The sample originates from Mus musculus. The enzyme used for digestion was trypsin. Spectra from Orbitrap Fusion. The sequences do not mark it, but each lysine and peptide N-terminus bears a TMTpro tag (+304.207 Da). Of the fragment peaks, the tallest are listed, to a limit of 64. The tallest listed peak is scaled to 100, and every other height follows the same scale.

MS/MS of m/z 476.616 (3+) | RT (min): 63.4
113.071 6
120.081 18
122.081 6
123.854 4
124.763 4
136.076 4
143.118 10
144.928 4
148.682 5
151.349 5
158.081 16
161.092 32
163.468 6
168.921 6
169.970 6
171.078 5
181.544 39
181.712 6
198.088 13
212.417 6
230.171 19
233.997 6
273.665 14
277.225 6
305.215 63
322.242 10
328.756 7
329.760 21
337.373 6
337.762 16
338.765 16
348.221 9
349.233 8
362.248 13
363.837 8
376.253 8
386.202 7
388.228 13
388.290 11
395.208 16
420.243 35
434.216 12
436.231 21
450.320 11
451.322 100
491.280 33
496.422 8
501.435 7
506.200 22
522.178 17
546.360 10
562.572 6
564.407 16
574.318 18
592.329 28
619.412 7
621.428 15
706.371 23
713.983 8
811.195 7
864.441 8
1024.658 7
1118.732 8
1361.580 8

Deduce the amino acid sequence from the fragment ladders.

Charge 3+ and m/z 476.616 put the neutral mass of the precursor at 1426.826 Da.

Reading the y ions from the C-terminus, with water plus a proton (19.018) as the start:
y1 451.322: +432.304 = K(+304.21)
y2 564.407: +113.085 = L/I
y3 621.428: +57.021 = G
End of the y ladder to MH+: 806.41 = residues not identified by this step

b series, read from the N-terminus, starting from a proton (1.007):
b1 420.243: +419.236 = D with the terminal +304.21
b2 491.280: +71.037 = A
b3 592.329: +101.049 = T
b4 706.371: +114.042 = N
b6 864.441: +158.070 = a gap that may be A + S, or G + T (this step gives no order)
End of the b ladder to MH+ - H2O: 545.38 = a gap that may be K(+304.21) + L/I (this step gives no order)

Joining the ladders at b 706.371 and y 621.428: 101.04 = T

So the match is DATNTGIK, and its mass works out to 1426.828 Da. The masses do not tell L from I, so that choice is not read from the ladders.

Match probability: 0.99
Fragment matches: 305.215: cleaved tag, 386.202: int. NTGI, 420.243: b1, 451.322: y1, 491.280: b2, 564.407: y2, 574.318: b3-H2O, 592.329: b3, 621.428: y3, 706.371: b4, 864.441: b6